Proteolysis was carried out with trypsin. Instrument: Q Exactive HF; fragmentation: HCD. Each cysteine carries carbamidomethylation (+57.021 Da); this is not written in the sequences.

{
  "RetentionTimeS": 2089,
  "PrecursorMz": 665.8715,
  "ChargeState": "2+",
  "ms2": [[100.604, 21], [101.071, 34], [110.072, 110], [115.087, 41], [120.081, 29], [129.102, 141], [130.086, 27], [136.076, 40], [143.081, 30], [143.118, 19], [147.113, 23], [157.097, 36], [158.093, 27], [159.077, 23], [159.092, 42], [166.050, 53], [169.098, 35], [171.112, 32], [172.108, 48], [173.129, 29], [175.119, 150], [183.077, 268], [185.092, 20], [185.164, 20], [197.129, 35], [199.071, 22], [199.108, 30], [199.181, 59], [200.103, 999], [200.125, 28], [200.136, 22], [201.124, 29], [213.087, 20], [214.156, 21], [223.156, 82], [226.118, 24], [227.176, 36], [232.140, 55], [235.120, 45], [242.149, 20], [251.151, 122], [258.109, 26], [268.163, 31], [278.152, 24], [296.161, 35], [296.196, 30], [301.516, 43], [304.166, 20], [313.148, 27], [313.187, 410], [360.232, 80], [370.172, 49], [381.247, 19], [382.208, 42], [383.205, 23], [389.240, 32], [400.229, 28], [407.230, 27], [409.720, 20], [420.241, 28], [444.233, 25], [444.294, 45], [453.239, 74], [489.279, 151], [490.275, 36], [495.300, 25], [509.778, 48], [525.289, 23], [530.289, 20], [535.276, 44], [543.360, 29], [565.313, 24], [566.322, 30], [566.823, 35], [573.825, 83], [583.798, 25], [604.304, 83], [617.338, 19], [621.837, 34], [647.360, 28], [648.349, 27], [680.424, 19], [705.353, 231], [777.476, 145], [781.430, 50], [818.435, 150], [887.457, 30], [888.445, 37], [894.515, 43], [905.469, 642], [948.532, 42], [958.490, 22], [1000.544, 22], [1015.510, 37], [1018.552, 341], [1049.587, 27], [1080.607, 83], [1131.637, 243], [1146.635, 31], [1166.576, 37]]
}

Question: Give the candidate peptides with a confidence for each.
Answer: AQLLSLTDEKGR
Est. probability: 99%

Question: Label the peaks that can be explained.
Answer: 175.119 is y1, 232.140 is y2, 360.232 is y3, 489.279 is y4, 604.304 is y5, 705.353 is y6, 818.435 is y7, 409.720 is y7 2+, 905.469 is y8, 453.239 is y8 2+, 1018.552 is y9, 509.778 is y9 2+, 1131.637 is y10, 566.322 is y10 2+, 200.103 is b2, 313.187 is b3, 158.093 is y1-NH3, 887.457 is y8-H2O, 888.445 is y8-NH3, 444.233 is y8-H2O 2+, 1000.544 is y9-H2O, 621.837 is y11-NH3 2+, 183.077 is b2-NH3, 296.161 is b3-NH3, 172.108 is a2, 173.129 is int. LS-CO, 199.181 is int. LL-CO, 201.124 is int. LS, 214.156 is int. QL-CO, 227.176 is int. LL, 242.149 is int. QL, 101.071 is Q immonium, 566.823 is y10 2+ isotope